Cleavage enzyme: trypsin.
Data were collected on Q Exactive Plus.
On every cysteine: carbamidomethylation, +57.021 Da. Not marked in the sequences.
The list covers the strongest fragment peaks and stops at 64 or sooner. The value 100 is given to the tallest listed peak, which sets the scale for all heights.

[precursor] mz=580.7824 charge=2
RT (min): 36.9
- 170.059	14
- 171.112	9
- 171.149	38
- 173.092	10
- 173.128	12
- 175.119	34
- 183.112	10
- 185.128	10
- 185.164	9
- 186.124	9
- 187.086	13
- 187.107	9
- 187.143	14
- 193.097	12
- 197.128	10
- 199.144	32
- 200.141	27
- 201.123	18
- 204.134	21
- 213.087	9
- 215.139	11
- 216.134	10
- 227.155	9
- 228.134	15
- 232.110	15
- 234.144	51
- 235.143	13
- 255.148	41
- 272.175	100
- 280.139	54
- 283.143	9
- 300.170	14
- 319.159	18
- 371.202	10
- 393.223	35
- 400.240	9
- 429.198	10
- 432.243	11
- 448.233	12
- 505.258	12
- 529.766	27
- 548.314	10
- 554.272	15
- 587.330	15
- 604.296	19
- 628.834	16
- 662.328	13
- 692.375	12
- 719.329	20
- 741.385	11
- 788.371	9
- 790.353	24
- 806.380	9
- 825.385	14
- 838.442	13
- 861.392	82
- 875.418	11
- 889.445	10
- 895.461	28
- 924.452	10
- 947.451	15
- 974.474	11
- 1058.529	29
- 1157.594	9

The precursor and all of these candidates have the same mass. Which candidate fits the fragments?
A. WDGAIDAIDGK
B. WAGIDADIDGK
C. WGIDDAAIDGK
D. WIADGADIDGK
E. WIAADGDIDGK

E, WIAADGDIDGK.

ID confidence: very high, 99%
Peak labels:
- y2-H2O, 186.124
- y2-NH3, 187.107
- y2, 204.134
- a2, 272.175
- b2, 300.170
- y3, 319.159
- b3, 371.202
- y4, 432.243
- y6, 604.296
- y7, 719.329
- y8, 790.353
- y9, 861.392
- y10, 974.474